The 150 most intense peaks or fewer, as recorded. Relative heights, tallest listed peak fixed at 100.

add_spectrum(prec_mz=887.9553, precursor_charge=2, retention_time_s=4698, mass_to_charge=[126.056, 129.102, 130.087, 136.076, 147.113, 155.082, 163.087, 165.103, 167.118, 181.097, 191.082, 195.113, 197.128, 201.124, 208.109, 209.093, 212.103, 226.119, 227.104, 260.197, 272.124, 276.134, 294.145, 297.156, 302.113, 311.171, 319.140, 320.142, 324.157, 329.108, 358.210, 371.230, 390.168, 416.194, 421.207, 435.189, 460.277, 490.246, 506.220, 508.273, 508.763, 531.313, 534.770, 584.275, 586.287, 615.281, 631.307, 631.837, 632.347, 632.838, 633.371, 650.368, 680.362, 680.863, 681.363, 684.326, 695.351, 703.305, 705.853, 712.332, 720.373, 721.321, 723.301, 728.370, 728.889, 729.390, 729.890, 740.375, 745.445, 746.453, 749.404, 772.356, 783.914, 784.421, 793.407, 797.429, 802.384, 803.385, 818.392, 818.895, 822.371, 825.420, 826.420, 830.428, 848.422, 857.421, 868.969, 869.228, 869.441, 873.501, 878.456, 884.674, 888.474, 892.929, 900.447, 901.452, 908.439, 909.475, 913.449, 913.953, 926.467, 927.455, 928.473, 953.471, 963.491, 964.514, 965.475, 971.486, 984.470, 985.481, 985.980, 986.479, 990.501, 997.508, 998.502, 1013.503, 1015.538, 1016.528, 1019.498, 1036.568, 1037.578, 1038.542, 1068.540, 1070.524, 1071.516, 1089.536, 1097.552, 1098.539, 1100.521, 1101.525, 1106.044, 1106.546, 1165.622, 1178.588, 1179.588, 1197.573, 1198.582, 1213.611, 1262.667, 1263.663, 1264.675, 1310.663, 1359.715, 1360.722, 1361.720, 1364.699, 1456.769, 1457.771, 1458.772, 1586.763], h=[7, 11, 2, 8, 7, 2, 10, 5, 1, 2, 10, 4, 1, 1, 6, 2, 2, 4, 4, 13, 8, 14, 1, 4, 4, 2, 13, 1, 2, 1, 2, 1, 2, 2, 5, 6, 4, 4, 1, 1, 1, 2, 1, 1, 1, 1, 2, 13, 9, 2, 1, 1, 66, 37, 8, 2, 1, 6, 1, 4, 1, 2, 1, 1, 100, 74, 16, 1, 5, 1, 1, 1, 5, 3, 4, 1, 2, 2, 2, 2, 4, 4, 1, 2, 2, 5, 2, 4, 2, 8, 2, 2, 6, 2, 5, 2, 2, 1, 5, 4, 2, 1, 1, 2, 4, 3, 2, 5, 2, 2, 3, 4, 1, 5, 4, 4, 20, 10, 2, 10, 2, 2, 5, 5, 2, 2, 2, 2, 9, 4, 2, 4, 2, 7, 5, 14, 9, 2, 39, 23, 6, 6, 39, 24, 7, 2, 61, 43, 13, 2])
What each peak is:
147.113 y1 +K
260.197 y2 +L
460.277 y4 +AE
531.313 y5 +A
745.445 y7 +LT
873.501 y8 +Q
1036.568 y9 +Y
1262.667 y11 +PE
631.837 y11 2+
1359.715 y12 +P
680.362 y12 2+
1456.769 y13 +P
728.889 y13 2+
191.082 b1 +(+43.01)-F
319.140 b2 +Q
416.194 b3 +P
129.102 y1-H2O
130.087 y1-NH3
371.230 y3-H2O
720.373 y13-NH3 2+
783.914 y14-H2O 2+
302.113 b2-NH3
163.087 a1
167.118 internal PP-CO
195.113 internal PP
209.093 internal PE-H2O
226.119 internal QP
227.104 internal PE
272.124 internal AAE
324.157 internal PPE
390.168 internal PEY
421.207 internal PPPE
584.275 internal PPPEY
615.281 internal PPEYQ
631.307 internal PEYQL
712.332 internal PPPEYQ
136.076 imm. Y
320.142 b2 isotope
680.863 y12 2+ isotope
681.363 y12 2+ 2nd isotope
729.390 y13 2+ isotope
729.890 y13 2+ 2nd isotope
746.453 y7 isotope
784.421 y14-H2O 2+ isotope
1037.578 y9 isotope
1263.663 y11 isotope
1264.675 y11 2nd isotope
1360.722 y12 isotope
1361.720 y12 2nd isotope
1457.771 y13 isotope
1458.772 y13 2nd isotope
Best candidate: (+43.01)-FQPPPEYQLTAAELK
Estimated probability: 0.99
Runners-up: none close
PTMs: carbamylation on the N-terminus | Theoretical neutral mass: 1773.8938 Da | Cleavages seen: 11 of 14 | Taxon: Homo sapiens | Precursor neutral mass: 1773.896 Da | Order not shown by the fragments: P5-E6, L9-T10, A12-E13

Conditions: Sampled organism(s): Homo sapiens. Sample conditions: strain: U2OS; treatment: untreated; time: 0 h; extract: His10-SUMO-2 conjugate purification (denaturing). Enzymatic digestion was performed using trypsin. Precursors were fragmented using HCD.